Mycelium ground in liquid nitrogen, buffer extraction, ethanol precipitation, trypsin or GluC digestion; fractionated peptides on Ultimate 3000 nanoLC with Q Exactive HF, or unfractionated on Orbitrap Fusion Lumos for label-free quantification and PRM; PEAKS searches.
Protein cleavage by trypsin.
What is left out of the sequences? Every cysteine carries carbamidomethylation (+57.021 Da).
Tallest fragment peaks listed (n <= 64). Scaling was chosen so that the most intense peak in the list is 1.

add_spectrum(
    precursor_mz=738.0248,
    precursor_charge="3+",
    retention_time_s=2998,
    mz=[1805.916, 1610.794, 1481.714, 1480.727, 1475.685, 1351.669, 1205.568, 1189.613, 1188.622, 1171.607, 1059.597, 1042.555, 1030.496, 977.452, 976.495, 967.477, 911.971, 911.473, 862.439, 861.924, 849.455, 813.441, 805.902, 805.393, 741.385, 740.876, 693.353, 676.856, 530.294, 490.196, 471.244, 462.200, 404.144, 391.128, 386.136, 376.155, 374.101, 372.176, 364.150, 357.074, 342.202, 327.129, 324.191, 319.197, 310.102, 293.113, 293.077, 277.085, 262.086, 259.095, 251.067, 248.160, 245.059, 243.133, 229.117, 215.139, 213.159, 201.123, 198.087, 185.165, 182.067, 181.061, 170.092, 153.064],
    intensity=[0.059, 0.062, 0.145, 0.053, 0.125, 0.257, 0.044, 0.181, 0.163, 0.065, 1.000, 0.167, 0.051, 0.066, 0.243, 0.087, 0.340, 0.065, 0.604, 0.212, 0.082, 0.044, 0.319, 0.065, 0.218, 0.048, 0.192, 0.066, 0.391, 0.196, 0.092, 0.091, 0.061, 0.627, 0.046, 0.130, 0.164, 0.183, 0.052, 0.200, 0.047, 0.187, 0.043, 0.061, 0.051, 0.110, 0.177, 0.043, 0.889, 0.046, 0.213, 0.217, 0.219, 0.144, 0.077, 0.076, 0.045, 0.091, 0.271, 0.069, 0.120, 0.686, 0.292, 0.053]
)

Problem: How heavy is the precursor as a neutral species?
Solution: Taking the proton mass 1.00728 off the m/z and then multiplying by 3 gives 2211.053 Da.

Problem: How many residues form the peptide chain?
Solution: 18 residues long.

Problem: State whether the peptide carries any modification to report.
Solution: Yes (oxidation on M2).

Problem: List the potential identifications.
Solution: NM(+15.99)EVLEEYEPLRYPNATK
Probability correct: 0.99

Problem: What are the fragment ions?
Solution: y2 248.160, y3 319.197, y5 530.294, y6 693.353, y7 849.455, y9 1059.597, y10 1188.622, y12 1480.727, y12 2+ 740.876, y13 2+ 805.393, y14 2+ 861.924, y15 2+ 911.473, b2 262.086, b3 391.128, b4 490.196, y9-NH3 1042.555, y10-NH3 1171.607, y16-NH3 2+ 967.477, b2-CH4SO 198.087, b2-NH3 245.059, b3-CH4SO 327.129, b3-NH3 374.101, a4 462.200, int. VL-CO 185.165, int. EV-CO 201.123, int. VL 213.159, int. LE-CO 215.139, int. EV 229.117, int. LE 243.133, int. EE 259.095, int. M(+15.99)E 277.085, int. EY 293.113, int. EVL-H2O 324.191, int. EVL 342.202, int. LEE 372.176, int. M(+15.99)EV 376.155, int. EVLE 471.244

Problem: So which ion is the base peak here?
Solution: The ion observed at m/z 1059.597 is y9. It represents the last 9 residues (PLRYPNATK), charge 1+.

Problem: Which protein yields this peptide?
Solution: DNA-directed RNA polymerase subunit beta (SMACR_08679, A0A8S8ZMF5), residues 602 to 619; the same sequence is also encoded elsewhere (other genes: 2).

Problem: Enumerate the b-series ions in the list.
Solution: b2, b3 and b4.

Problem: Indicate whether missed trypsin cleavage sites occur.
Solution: 1 found, after R12.